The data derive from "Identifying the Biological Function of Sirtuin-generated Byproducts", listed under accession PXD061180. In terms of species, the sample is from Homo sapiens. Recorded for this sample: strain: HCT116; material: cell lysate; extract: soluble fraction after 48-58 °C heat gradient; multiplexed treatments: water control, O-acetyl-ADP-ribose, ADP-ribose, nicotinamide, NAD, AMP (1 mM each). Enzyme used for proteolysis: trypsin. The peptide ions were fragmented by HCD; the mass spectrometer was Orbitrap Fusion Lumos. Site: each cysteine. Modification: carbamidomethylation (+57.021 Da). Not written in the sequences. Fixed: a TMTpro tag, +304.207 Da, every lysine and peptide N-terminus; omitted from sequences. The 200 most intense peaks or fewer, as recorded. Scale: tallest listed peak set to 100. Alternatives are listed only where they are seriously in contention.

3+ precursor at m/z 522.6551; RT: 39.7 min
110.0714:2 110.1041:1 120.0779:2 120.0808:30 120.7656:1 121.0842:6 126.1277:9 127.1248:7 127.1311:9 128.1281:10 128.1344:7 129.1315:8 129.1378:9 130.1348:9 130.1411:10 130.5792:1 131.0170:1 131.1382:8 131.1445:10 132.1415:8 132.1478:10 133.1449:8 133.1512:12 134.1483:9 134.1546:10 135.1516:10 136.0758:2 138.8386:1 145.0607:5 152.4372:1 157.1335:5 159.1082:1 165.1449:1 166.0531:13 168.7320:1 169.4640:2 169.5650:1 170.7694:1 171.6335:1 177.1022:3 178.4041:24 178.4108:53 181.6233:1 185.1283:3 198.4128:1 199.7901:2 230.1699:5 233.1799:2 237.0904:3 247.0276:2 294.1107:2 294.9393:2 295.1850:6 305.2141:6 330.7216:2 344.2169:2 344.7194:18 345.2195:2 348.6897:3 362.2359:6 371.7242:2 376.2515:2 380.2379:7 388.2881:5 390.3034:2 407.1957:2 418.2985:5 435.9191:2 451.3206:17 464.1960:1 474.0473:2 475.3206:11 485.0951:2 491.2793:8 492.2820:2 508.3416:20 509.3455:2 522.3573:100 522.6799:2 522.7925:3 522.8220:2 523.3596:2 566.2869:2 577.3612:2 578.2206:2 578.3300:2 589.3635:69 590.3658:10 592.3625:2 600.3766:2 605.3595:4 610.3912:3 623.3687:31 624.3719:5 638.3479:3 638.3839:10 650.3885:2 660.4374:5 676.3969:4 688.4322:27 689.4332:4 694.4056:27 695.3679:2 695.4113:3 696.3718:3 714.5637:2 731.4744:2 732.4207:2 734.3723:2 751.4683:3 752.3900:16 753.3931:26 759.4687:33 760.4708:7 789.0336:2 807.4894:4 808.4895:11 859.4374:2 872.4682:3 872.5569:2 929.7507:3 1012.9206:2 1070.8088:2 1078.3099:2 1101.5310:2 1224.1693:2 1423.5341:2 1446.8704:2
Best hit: GLNVAEVQK
Reliability: 98%
Next best: none found
Mods: only the fixed ones
Error: +0.1 ppm
Share of listed intensity explained: 39%
Measured neutral mass: 1564.943 Da
Assigned peaks: {"126.1277": "tag reporter", "127.1248": "tag reporter", "127.1311": "tag reporter", "128.1281": "tag reporter", "128.1344": "tag reporter", "129.1315": "tag reporter", "129.1378": "tag reporter", "130.1348": "tag reporter", "130.1411": "tag reporter", "131.1382": "tag reporter", "131.1445": "tag reporter", "132.1415": "tag reporter", "132.1478": "tag reporter", "133.1449": "tag reporter", "133.1512": "tag reporter", "134.1483": "tag reporter", "134.1546": "tag reporter", "135.1516": "tag reporter", "305.2141": "cleaved tag", "362.2359": "b1", "451.3206": "y1", "475.3206": "b2", "589.3635": "b3", "590.3658": "b3 isotope", "660.4374": "y3-H2O", "688.4322": "b4", "689.4332": "b4 isotope", "731.4744": "a5", "759.4687": "b5", "760.4708": "b5 isotope", "807.4894": "y4"}